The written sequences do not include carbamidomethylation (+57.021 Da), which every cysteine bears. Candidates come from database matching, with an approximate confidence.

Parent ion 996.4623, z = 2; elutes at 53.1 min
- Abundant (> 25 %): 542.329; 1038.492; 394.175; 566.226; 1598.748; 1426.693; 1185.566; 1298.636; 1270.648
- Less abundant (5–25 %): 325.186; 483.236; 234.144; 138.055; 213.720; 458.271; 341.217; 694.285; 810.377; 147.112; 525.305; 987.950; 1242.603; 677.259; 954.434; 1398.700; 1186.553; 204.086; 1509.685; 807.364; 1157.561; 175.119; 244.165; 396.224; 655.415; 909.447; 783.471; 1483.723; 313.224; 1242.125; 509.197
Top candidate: YYRPTEVEFLQGDCSK
Chance of being right: 99%
PTMs: only the fixed ones
Formula: C88H130N22O29S
Mass error: +0.3 ppm
Matched intensity: 62%
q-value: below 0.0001
Taxon: Dreissena polymorpha
Neutral mass: 1990.910 Da
Order not fixed by the main ion series: Y1-R3, P4-E6
Matched peaks: {"1038.492": "b8", "394.175": "y3", "566.226": "y5", "1598.748": "b13", "1426.693": "b11", "1185.566": "b9", "1298.636": "b10", "1270.648": "a10", "483.236": "b3", "234.144": "y2", "694.285": "y6", "810.377": "b6", "147.112": "y1", "987.950": "parent-NH3++", "677.259": "y6-NH3", "954.434": "y8", "1398.700": "a11", "1509.685": "y13", "807.364": "y7", "1157.561": "a9", "909.447": "b7", "1483.723": "b12", "509.197": "y4"}

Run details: The sample is from Dreissena polymorpha. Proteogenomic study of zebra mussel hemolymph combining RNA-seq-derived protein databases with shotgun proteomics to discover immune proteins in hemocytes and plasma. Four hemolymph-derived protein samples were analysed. Proteolysis was carried out with trypsin. The instrument in this experiment was Q Exactive.